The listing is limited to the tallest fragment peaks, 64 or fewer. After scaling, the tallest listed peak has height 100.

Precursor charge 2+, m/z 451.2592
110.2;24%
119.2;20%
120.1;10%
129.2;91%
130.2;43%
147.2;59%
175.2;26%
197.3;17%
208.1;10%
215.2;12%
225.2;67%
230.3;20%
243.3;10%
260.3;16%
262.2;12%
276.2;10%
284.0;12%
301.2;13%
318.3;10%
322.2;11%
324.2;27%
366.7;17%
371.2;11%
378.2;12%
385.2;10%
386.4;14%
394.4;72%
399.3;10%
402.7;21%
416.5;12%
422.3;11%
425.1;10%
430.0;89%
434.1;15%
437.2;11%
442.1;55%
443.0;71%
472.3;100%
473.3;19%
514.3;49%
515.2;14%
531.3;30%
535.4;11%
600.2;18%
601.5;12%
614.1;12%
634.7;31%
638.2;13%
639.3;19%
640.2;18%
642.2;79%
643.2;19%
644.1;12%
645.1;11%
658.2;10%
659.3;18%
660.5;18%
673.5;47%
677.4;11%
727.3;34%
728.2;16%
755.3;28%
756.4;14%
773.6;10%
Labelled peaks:
147.2 → y1 +K
260.3 → y2 +L
658.2 → y5 +LER
642.2 → b5
755.3 → b6 +L
129.2 → y1-H2O
442.1 → prec-H2O++
643.2 → b5 13C
756.4 → b6 13C
Hits: {"QDLERLK": 0.50, "ELQEKVR": 0.20}
Measured neutral mass: 900.504 Da

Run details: The sample analysed here came from Mus musculus. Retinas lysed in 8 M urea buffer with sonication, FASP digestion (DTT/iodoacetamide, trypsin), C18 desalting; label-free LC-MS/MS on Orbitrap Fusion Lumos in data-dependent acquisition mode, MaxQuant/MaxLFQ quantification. Recorded for this sample: material: retina; genotype: RhoP23H/WT heterozygous; health: retinitis pigmentosa model (autosomal dominant). Digest: trypsin. Fragmentation by HCD; spectra measured on Orbitrap Fusion Lumos. Fragment masses are of low resolution, good to about 0.5 m/z.